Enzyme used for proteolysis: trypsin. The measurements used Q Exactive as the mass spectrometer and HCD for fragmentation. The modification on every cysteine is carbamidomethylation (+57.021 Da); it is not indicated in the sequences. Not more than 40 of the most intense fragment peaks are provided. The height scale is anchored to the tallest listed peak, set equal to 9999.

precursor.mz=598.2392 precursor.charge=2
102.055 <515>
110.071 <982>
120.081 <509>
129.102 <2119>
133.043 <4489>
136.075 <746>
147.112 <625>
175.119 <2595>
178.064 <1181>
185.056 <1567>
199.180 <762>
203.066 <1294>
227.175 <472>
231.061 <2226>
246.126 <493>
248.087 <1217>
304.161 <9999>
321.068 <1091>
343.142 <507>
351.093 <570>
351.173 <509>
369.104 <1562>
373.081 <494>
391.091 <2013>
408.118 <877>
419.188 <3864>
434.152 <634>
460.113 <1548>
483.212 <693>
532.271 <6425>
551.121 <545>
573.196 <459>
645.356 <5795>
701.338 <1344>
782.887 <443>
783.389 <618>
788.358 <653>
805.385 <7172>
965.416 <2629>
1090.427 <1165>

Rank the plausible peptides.
  DN(+0.98)CCILDER: near certain

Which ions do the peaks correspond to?
102.055  imm(E)
133.043  imm(C(cam))
175.119  y1
199.180  int IL-28
203.066  a2
227.175  int IL
231.061  b2
304.161  y2
321.068  int CC
373.081  b3-18
391.091  b3
419.188  y3
434.152  int CCI
483.212  y7^2
532.271  y4
551.121  b4
645.356  y5
788.358  y6-17
805.385  y6
965.416  y7

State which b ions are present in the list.
b2, b3 and b4.

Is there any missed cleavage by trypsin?
Missed sites: 0.

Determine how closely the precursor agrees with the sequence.
By calculation the m/z is 598.2395, which means an error of -0.6 ppm.